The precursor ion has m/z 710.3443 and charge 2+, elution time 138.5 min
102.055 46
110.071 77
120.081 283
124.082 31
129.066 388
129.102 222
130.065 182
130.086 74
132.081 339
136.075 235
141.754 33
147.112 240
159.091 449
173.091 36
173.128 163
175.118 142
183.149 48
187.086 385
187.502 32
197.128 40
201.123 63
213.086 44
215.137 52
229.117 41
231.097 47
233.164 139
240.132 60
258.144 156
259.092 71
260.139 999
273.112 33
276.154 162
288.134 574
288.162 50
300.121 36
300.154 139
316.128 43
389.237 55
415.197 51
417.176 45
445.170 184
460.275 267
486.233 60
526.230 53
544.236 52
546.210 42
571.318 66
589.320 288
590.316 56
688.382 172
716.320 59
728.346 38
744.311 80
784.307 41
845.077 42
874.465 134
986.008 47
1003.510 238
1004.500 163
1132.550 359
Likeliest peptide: TWEEWVEAIEK 0.99
PTMs: none
Formula: C66H94N14O21
Precursor error: +1.6 ppm
Matched intensity: 60%
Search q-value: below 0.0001
Species: Mytilus edulis
Peak identities: 147.112 (y1), 276.154 (y2), 389.237 (y3), 460.275 (y4), 589.320 (y5), 688.382 (y6), 874.465 (y7), 1003.510 (y8), 1132.550 (y9), 288.134 (b2), 417.176 (b3), 129.102 (y1-H2O), 130.086 (y1-NH3), 258.144 (y2-H2O), 260.139 (a2), 201.123 (int(VE-CO)), 229.117 (int(VE)), 231.097 (int(EE-CO)), 259.092 (int(EE)), 300.154 (int(VEA)), 316.128 (int(WE)), 415.197 (int(EWV)), 445.170 (int(WEE)), 486.233 (int(WVEA)), 544.236 (int(EEWV)), 102.055 (E immonium), 159.091 (W immonium)

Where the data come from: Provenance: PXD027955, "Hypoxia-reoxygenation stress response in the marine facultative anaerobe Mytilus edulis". The sample material stems from Mytilus edulis. Sample details: material: digestive gland mitochondria; extract: phosphoprotein enrichment; treatment: hypoxia-reoxygenation (10 min anoxia, 15 min reoxygenation). Proteins were digested with trypsin. The peptides were measured on Q Exactive.